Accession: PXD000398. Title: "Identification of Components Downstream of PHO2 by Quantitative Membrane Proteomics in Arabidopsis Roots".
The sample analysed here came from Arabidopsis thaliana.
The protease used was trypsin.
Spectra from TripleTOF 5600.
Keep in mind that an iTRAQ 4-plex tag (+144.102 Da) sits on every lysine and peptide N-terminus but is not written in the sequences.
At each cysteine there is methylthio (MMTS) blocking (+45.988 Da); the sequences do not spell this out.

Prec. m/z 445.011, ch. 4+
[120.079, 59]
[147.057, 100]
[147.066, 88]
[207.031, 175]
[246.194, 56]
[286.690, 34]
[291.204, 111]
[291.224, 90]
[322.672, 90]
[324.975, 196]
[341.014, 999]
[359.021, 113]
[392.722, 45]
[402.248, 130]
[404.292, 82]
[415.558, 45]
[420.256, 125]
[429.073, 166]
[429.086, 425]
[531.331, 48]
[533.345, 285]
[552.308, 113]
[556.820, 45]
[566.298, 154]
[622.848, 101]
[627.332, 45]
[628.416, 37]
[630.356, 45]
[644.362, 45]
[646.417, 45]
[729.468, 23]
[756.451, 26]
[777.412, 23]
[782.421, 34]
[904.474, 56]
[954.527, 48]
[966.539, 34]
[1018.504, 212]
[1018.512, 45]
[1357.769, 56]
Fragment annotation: 533.345: y3+ | 566.298: b8++ | 402.248: y2-H2O+ | 420.256: y2+ | 622.848: b9++ | 322.672: b4++ | 904.474: b6+ | 1357.769: b10+ | 1018.512: b7+ | 627.332: b4-NH3+ | 646.417: y4+ | 628.416: y4-H2O+
Proposed peptide: LDRDLM(ox)NLILEK (0.99)
Theoretical neutral mass: 1776.0059 Da | Bonds covered: 6 of 11 | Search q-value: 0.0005 | Order taken from the database: L1-D4, L5-M6, E11-K12